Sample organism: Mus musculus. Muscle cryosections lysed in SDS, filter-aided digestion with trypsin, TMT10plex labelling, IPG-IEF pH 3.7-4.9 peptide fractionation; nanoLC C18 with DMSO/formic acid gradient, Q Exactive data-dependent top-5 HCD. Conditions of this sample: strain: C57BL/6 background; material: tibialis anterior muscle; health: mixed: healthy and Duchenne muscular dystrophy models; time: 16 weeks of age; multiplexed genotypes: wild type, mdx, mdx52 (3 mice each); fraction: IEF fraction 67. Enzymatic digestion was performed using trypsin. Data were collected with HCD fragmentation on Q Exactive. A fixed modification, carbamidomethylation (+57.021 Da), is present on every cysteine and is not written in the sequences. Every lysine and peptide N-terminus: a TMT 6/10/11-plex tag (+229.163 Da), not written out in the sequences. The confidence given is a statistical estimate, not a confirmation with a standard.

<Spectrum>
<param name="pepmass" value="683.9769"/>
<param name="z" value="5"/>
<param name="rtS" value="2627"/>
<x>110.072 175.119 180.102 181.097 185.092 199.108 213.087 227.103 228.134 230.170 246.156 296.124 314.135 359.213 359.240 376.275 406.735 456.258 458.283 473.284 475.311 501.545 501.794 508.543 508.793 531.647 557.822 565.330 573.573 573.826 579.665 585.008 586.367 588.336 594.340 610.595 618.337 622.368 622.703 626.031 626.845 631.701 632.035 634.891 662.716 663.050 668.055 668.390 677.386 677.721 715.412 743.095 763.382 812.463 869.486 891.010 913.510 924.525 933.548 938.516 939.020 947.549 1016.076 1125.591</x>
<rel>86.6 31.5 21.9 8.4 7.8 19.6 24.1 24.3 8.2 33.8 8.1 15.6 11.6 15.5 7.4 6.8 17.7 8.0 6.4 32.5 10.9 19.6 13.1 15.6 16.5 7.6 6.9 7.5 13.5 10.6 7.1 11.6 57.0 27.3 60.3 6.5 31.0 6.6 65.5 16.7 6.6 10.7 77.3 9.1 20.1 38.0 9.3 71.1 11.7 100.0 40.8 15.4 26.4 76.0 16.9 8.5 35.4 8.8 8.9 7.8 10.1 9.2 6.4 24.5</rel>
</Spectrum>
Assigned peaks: y(1) = 175.12, y(2) = 246.16, y(3) = 359.24, y(4) = 473.28, y(5) = 586.37, y(6) = 715.41, y(7) = 812.46, y(7)++ = 406.74, y(8) = 913.51, y(10) = 1125.59, b(1) = 359.21, b(2) = 458.28, b(4) = 763.38, b(6)++ = 618.34, b(7)+++ = 531.65, b(8)+++ = 565.33, b(9)++ = 891.01, b(9)+++ = 594.34, b(10)++ = 947.55, b(10)+++ = 632.04, b(11)++ = 1016.08, b(11)+++ = 677.72, y(4)-NH3 = 456.26, internal TP-H2O = 181.10, internal PD-CO = 185.09, internal TP = 199.11, internal PD = 213.09, internal PE = 227.10, internal IN = 228.13, internal PDT-H2O = 296.12, internal PDT = 314.14, imm(H) = 110.07, cleaved tag = 230.17
Candidate sequences:
  EVW[Trp->Kynurenin]DKDKTSIHIM[Oxidation]PDTPEINLAR	fairly high
Chemical formula: C142[13C]12H250N35[15N]3O46S; Precursor mass error: +1.6 ppm; Bond coverage: 18 of 22; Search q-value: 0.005